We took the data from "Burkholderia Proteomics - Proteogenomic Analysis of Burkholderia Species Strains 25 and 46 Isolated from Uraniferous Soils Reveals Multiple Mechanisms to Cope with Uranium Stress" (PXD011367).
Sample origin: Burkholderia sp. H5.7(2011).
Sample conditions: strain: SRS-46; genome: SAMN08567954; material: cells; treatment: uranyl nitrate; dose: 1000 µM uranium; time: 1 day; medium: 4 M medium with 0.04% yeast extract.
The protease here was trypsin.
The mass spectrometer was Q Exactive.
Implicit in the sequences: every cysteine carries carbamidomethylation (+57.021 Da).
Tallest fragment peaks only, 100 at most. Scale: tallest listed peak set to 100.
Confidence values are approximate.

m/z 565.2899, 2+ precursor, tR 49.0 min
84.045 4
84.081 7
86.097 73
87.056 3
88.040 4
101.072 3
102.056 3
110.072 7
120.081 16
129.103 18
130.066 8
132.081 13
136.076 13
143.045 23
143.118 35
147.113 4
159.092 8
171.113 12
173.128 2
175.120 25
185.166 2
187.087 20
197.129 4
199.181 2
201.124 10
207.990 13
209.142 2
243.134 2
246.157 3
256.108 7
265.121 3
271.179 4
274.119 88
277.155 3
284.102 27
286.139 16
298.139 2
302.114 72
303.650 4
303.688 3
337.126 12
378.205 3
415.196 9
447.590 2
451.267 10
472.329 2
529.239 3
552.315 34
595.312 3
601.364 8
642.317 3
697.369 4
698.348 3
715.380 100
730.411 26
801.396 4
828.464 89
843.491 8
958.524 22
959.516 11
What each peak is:
ion	m/z
y1 +R	175.120
y3 +YL	451.267
y4 +T	552.315
y5 +Y	715.380
y6 +L	828.464
b2 +DW	302.114
b3 +L	415.196
y2-NH3	271.179
y5-H2O	697.369
y5-NH3	698.348
b2-H2O	284.102
a1	88.040
a2	274.119
int(YT)	265.121
int(LY)	277.155
int(LYT)	378.205
L/I immonium	86.097
Y immonium	136.076
W immonium	159.092
Possible peptides:
- DWLYTYLR (99%)
PTMs: none
Calculated mass: 1128.5604 Da
Matched intensity: 62%
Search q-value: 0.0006
Precursor neutral mass: 1128.565 Da
Probable co-eluting peptide: GIDIEELLAR, charge 2, m/z 564.82; its peaks: b2 171.113, y2 246.157, b3 286.139, y4 472.329, y5 601.364, y6 730.411, y7 843.491, y8 958.524